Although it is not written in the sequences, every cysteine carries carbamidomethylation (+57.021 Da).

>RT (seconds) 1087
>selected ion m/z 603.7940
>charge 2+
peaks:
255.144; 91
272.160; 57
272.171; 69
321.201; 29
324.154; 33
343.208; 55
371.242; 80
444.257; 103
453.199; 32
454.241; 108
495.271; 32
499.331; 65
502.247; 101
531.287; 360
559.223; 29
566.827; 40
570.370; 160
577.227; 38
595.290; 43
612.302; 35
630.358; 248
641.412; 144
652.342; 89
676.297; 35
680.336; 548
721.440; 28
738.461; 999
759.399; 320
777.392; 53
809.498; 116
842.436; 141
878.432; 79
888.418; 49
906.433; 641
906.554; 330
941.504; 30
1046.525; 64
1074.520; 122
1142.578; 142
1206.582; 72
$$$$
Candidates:
1. GGSVM(ox)EVSTAPR: 99%
Calculated monoisotopic mass: 1205.5710 Da | Precursor mass error: +2.0 ppm | Protein's organism: Caulobacter vibrioides | Precursor neutral mass: 1205.573 Da
Labelled peaks:
255.14  y(2)-17
272.17  y(2)
343.21  y(3)
444.26  y(4)
531.29  y(5)
577.23  b(6)
630.36  y(6)
676.30  b(7)
759.40  y(7)
842.44  y(8)-64
888.42  y(8)-18
906.43  y(8)
941.50  y(9)-64
1074.52  y(10)-18
1206.58  p
Likely interfering peptide: ARPEPEPEPAPAAKPVR (3+), giving y(3) 371.24, b(4) 454.24, y(4) 499.33, y(5) 570.37, y(6) 641.41, b(6) 680.34, y(7) 738.46, b(7) 777.39, y(8) 809.50, y(9) 906.55

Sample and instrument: The sample was taken from Caulobacter vibrioides NA1000. Experimental condition: strain: NA1000; material: whole cells. Digestion was done with trypsin. Mass spectrometer: timsTOF Pro.